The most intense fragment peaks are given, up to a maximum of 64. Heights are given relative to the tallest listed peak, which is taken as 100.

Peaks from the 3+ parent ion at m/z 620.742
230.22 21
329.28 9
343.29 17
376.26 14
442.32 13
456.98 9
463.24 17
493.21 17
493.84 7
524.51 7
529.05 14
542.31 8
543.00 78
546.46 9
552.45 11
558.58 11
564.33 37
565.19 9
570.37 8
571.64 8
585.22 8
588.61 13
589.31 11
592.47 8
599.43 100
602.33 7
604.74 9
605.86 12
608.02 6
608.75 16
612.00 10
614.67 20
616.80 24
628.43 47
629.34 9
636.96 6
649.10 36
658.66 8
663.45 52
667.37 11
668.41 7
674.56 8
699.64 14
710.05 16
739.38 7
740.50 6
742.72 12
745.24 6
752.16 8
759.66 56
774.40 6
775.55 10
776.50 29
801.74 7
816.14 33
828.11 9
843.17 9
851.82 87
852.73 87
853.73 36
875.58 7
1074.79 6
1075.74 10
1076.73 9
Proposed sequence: [TMT6plex]-LVADK[TMT6plex]VIVTSK[TMT6plex], probability 0.99
Theoretical neutral mass: 1859.2064 Da | Intensity explained: 50% | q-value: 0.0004 | Source protein: Endoplasmin (Hsp90b1, Q66HD0) | Position in protein: 204-214 | Measured neutral mass: 1859.204 Da | Cleavage: one end was not made by the enzyme | Residues whose order the peaks leave open: none
Identified fragments: 376.26: y1, 463.24: y2, 564.33: y3, 663.45: y4, 776.50: y5, 875.58: y6, 616.80: y7^2+, 674.56: y8^2+, 710.05: y9^2+, 759.66: y10^2+, 343.29: b1, 442.32: b2, 628.43: b4, 493.21: b5^2+, 543.00: b6^2+, 599.43: b7^2+, 649.10: b8^2+, 699.64: b9^2+, 608.02: y7-H2O^2+, 565.19: y3 isotope, 629.34: b4 isotope

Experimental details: Sample organism: Rattus norvegicus. Sample details: strain: Han Wistar (RjHan:WI); time: 12 weeks on diet; diet: CDAA and CSAA animals mixed in one TMT plex. For digestion, trypsin was used. Note that the data were acquired on Orbitrap Fusion Lumos with CID fragmentation. Fragments were measured at unit resolution, so match them within 0.5 m/z.